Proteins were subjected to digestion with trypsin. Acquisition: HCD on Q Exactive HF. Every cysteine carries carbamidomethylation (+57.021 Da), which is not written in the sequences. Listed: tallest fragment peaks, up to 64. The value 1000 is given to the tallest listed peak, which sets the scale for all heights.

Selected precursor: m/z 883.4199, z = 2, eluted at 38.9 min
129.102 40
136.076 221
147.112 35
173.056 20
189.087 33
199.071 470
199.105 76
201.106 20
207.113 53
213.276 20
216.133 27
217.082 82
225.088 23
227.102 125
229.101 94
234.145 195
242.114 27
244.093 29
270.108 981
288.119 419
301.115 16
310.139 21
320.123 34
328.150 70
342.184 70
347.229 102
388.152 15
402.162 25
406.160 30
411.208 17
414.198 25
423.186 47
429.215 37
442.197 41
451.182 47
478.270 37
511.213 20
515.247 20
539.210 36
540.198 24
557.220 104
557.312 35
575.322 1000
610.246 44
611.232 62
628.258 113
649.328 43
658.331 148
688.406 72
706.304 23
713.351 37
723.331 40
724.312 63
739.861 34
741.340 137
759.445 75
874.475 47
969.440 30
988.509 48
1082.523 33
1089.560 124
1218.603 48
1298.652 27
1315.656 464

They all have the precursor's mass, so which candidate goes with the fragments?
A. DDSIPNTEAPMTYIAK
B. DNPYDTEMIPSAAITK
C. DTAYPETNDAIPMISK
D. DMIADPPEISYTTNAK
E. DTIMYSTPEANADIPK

DTAYPETNDAIPMISK, option C.

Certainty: firm
Marked peaks: y1 at 147.112 | y2 at 234.145 | y3 at 347.229 | y4 at 478.270 | y5 at 575.322 | y6 at 688.406 | y7 at 759.445 | y8 at 874.475 | y9 at 988.509 | y10 at 1089.560 | y11 at 1218.603 | y12 at 1315.656 | y12++ at 658.331 | y13++ at 739.861 | b2 at 217.082 | b3 at 288.119 | b4 at 451.182 | y1-H2O at 129.102 | y2-H2O at 216.133 | y5-H2O at 557.312 | y12-H2O++ at 649.328 | b2-H2O at 199.071 | b3-H2O at 270.108 | a2 at 189.087 | a4 at 423.186 | internal-PM-CO at 201.106 | internal-PE at 227.102 | internal-PM at 229.101 | internal-NDA at 301.115 | internal-PET-H2O at 310.139 | internal-PET at 328.150 | internal-IPM at 342.184 | internal-TNDA at 402.162 | internal-NDAI at 414.198 | internal-PMIS at 429.215 | internal-PETND at 557.220 | internal-PETNDA at 628.258 | Imm-Y at 136.076